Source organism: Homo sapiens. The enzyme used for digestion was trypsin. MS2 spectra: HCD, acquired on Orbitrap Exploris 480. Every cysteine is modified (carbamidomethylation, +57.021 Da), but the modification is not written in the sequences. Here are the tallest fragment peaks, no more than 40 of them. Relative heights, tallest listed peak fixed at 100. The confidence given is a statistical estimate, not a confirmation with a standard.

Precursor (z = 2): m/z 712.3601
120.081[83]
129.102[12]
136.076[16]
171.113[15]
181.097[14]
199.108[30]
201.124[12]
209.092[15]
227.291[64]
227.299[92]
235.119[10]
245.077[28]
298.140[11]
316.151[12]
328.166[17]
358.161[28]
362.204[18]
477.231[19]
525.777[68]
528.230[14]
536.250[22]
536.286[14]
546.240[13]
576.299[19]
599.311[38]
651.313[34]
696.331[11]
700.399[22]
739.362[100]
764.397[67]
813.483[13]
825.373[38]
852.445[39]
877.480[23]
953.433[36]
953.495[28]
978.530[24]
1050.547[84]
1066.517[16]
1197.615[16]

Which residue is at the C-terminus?
The residue is lysine (K).

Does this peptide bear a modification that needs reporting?
The answer is no.

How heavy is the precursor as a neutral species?
1422.706 Da, from (m/z − 1.00728) × 2.

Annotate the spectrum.
y3+ at 362.204; y4+ at 477.231; y5+ at 576.299; y6+ at 739.362; y7+ at 852.445; y8+ at 953.495; y9+ at 1050.547; y9++ at 525.777; y10+ at 1197.615; y10++ at 599.311; y1-H2O+ at 129.102; b2-H2O+ at 209.092; a2+ at 199.108; imm F at 120.081; imm Y at 136.076

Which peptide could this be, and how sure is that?
EPFPTIYVDSQK (confidence 99%)

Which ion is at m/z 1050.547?
m/z 1050.547 is due to y9+, that is, the last 9 residues (PTIYVDSQK), charge 1+.

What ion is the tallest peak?
The signal at m/z 739.362 is annotated y6+: the last 6 residues (YVDSQK), charge 1+.